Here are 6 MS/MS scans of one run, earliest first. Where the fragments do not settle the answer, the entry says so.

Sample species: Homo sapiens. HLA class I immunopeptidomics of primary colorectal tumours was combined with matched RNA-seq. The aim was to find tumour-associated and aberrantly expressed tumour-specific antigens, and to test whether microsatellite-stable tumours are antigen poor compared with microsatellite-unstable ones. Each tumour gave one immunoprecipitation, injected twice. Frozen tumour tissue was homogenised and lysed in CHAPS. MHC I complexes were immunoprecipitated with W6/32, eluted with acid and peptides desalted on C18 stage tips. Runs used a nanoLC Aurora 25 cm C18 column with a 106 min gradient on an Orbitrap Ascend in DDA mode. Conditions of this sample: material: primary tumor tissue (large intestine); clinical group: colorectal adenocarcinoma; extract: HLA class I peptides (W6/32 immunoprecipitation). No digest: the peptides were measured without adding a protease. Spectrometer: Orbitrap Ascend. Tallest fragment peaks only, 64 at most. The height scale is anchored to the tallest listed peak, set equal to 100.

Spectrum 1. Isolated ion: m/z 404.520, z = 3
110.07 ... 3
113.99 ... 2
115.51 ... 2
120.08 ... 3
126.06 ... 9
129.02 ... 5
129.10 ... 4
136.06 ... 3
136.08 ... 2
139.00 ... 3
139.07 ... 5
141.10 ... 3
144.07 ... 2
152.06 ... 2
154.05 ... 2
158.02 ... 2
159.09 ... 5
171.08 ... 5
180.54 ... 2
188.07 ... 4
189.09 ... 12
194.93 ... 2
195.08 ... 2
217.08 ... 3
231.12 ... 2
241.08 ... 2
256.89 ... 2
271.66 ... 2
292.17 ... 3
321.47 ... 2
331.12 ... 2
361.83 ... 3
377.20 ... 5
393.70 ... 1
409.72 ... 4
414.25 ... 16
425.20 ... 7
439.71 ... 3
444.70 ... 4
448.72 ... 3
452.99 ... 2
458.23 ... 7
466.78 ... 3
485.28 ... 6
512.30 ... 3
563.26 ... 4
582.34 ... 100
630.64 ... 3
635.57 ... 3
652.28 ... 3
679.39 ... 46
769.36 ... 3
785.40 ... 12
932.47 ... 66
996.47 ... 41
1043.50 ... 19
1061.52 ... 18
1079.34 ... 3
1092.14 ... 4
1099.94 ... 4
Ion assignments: none
Rank 1: no peptide assigned
Observed mass: 1210.538 Da

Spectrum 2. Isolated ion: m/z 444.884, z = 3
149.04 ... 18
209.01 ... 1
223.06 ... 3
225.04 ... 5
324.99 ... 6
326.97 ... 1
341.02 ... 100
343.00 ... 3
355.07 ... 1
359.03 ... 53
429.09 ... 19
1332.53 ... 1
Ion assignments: none
Rank 1: no reliable match
Observed mass: 1331.630 Da

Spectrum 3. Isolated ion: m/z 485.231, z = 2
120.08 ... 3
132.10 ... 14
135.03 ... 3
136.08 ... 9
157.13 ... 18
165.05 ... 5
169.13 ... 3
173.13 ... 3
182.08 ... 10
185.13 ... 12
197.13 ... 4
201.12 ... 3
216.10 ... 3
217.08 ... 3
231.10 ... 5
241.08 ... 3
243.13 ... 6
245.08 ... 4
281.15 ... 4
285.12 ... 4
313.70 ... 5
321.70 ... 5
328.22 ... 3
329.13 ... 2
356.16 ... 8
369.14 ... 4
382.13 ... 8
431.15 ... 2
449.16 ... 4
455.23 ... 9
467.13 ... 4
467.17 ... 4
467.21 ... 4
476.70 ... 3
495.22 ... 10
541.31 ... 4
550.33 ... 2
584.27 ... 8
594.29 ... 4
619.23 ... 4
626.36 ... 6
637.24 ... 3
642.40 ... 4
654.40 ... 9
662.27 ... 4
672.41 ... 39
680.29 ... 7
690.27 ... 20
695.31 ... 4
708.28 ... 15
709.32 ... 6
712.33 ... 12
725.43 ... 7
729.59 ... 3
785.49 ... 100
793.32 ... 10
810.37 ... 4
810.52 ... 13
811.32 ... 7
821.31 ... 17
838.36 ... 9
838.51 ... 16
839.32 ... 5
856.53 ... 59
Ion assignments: 132.10 (y(1) +L) | 245.08 (b(2) +DE) | 382.13 (b(3) +H) | 495.22 (b(4) +L) | 594.29 (b(5) +V) | 709.32 (b(6) +D) | 838.36 (b(7) +E) | 243.13 (y(2)-H2O) | 217.08 (a(2)) | 810.37 (a(7))
Rank 1: DEHLVDEL [strong, 90%]
Mods: none; Theoretical neutral mass: 968.4451 Da; Matched intensity: 11%; Observed mass: 968.447 Da; Order not shown by the fragments: D1-E2

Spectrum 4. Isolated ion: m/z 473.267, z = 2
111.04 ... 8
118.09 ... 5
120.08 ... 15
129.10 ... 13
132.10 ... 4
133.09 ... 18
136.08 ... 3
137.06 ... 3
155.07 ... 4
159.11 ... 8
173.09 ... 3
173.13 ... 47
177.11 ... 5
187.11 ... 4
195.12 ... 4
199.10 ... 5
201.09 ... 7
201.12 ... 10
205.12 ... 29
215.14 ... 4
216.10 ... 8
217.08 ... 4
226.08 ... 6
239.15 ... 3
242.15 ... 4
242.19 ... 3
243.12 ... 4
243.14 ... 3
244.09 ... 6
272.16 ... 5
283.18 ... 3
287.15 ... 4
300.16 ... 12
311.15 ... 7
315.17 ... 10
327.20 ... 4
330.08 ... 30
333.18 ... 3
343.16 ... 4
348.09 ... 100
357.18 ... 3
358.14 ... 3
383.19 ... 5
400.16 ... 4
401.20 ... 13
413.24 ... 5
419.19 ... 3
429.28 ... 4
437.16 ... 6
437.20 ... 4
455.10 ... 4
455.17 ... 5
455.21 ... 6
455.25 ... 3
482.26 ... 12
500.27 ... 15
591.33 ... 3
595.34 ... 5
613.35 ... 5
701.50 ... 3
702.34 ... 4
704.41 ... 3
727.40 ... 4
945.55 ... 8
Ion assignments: 118.09 (y(1) +V) | 205.12 (y(2) +S) | 333.18 (y(3) +Q) | 201.12 (b(2) +TV) | 272.16 (b(3) +A) | 401.20 (b(4) +E) | 500.27 (b(5) +V) | 613.35 (b(6) +I) | 187.11 (y(2)-H2O) | 315.17 (y(3)-H2O) | 727.40 (y(7)-H2O) | 383.19 (b(4)-H2O) | 482.26 (b(5)-H2O) | 595.34 (b(6)-H2O) | 173.13 (a(2)) | 300.16 (VAE internal) | 413.24 (AEVI internal)
Rank 1: TVAEVIQSV [very strong, 99%]
Mods: none; Theoretical neutral mass: 944.5179 Da; Matched intensity: 34%; Observed mass: 944.519 Da; Order not shown by the fragments: T1-V2

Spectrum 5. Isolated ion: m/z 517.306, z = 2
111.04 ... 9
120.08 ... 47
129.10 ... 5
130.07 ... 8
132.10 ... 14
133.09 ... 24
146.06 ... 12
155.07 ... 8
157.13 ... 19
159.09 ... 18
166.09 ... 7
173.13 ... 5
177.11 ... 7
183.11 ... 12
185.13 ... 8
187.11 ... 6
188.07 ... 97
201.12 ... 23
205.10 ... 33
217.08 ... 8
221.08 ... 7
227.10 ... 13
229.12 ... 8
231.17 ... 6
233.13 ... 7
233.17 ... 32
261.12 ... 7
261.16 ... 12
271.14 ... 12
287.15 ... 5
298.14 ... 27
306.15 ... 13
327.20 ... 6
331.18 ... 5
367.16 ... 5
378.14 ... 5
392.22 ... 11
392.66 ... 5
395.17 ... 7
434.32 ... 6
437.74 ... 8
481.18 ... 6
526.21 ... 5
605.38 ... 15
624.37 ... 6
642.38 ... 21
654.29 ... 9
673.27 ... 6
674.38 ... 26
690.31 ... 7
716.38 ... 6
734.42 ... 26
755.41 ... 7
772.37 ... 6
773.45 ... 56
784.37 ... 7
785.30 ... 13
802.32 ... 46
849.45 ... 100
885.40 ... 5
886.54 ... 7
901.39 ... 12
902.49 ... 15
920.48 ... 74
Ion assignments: none
Rank 1: unidentified
Observed mass: 1032.597 Da
Some peaks fit a peptide that may have been co-isolated: QEHMFEVL, charge 2, m/z 516.75; its peaks: 132.10 (y(1)) | 231.17 (y(2)) | 395.17 (b(3)) | 526.21 (b(4)) | 673.27 (b(5)) | 802.32 (b(6)) | 901.39 (b(7))

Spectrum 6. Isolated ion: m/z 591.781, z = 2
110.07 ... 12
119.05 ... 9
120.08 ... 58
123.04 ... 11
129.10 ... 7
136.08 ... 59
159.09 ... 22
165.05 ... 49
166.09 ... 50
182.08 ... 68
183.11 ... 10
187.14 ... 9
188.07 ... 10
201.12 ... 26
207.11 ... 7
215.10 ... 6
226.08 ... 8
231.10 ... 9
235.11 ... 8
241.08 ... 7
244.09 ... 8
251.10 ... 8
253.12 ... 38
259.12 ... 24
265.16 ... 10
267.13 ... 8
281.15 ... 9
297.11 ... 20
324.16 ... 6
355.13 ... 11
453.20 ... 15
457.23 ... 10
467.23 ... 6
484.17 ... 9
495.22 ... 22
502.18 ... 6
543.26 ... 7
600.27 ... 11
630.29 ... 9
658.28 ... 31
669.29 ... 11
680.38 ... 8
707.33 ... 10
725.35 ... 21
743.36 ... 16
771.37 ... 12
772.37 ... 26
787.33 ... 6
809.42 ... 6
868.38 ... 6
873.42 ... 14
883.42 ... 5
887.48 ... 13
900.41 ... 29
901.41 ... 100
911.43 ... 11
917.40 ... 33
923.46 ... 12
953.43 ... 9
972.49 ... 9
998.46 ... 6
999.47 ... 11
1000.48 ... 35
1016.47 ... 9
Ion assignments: none
Rank 1: no confident match
Observed mass: 1181.547 Da